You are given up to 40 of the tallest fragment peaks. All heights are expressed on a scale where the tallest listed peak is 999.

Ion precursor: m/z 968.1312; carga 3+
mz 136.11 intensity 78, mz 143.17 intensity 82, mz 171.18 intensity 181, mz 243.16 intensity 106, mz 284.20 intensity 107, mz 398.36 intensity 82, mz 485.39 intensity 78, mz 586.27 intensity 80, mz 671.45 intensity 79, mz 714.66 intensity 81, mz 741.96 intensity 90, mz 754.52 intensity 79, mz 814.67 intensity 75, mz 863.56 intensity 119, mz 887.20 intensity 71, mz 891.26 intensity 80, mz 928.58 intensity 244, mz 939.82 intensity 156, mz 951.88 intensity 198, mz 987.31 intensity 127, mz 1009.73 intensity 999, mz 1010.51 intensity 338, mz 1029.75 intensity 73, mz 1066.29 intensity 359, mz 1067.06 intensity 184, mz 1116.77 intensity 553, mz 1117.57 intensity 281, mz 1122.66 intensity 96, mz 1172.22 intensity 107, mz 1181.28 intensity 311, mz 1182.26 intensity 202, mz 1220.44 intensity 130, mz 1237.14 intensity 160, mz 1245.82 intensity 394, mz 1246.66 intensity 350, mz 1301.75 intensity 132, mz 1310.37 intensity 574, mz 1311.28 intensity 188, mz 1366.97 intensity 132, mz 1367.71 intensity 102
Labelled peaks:
ion	m/z
y10	1122.66
y13++ +GFR	741.96
y15++ +NE	863.56
y17++ +YE	1009.73
y18++ +I	1066.29
y19++ +T	1116.77
y20++ +E	1181.28
y21++ +E	1245.82
y22++ +E	1310.37
y23++ +L	1366.97
b2 +VA	171.18
b3 +L	284.20
b6 +EEE	671.45
b15++	891.26
b16++ +P	939.82
y20-H2O++	1172.22
b7-H2O	754.52
a2	143.17
b21-H2O++ or b21-NH3++	1220.44
imm(Y)	136.11
Leading candidate: VALEEETIYENEGFRPYAEDTLSAR, 0.90
PTMs: none; Precursor mass error: +1.7 ppm; Intensity explained: 60%; Bonds covered: 11 of 24; Taxon: Homo sapiens; Neutral mass: 2901.372 Da; Termini: one end was not made by the enzyme

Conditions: Species: Homo sapiens. Sample conditions: strain: MDA-MB-231; material: cell lysate; treatment: plated on fibrillar type I collagen; time: 90 min on collagen; extract: anti-GFP immunoprecipitation (GFP-Trap), on-bead digest. Protease used: trypsin. For these measurements the instrument was Orbitrap Fusion and fragmentation was done by HCD. The fragment scans are low resolution (about ±0.5 m/z).